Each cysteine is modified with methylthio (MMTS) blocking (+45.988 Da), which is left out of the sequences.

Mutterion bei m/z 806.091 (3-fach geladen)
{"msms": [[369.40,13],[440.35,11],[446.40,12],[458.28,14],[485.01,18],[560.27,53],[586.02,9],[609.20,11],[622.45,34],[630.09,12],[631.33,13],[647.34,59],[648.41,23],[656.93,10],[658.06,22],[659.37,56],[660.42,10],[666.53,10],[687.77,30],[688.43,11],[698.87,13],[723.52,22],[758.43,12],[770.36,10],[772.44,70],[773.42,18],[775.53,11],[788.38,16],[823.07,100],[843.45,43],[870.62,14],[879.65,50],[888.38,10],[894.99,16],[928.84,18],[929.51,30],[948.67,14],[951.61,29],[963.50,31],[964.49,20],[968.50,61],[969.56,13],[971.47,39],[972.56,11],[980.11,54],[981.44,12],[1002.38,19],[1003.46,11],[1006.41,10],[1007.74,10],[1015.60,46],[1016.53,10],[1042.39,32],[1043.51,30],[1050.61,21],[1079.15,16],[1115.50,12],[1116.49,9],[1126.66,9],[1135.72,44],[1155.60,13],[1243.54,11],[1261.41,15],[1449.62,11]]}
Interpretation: TADVAGDGTTTATVLAQAIVNEGIK 0.99
PTMs: none; Elemental formula: C102H174N28O39; Calculated monoisotopic mass: 2415.2493 Da; Matched intensity: 61%; Cleavages seen: 14 of 24; Protein match: Chaperonin GroEL (A0A7S5LJV6); Position in protein: 81-105; Protein's organism: Bemisia tabaci; Precursor neutral mass: 2415.251 Da; Residues whose order the peaks leave open: T1-V4, D7-T9, T10-V14, N21-E22
Ions assigned:
560.27: y5
659.37: y6
772.44: y7
843.45: y8
971.47: y9
1042.39: y10
1155.60: y11
951.61: y19^2
980.11: y20^2
1015.60: y21^2
458.28: b5
788.38: b9
1261.41: b14
631.33: b14^2
687.77: b15^2
723.52: b16^2
823.07: b18^2
879.65: b19^2
928.84: b20^2
1050.61: b22^2
1079.15: b23^2
1135.72: b24^2
770.36: b9-18
1243.54: b14-18
622.45: b14-18^2
870.62: b19-18^2
1126.66: b24-18^2
660.42: y6 iso1
773.42: y7 iso1
972.56: y9 iso1

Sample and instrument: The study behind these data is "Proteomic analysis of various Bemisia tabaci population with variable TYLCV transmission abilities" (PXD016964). Organism of origin: Bemisia tabaci. Sample details: material: whole adult insects; medium: cotton seedlings. The proteins underwent trypsin digestion. Data were collected on LTQ Orbitrap Velos. Fragment m/z values are accurate only to about 0.5.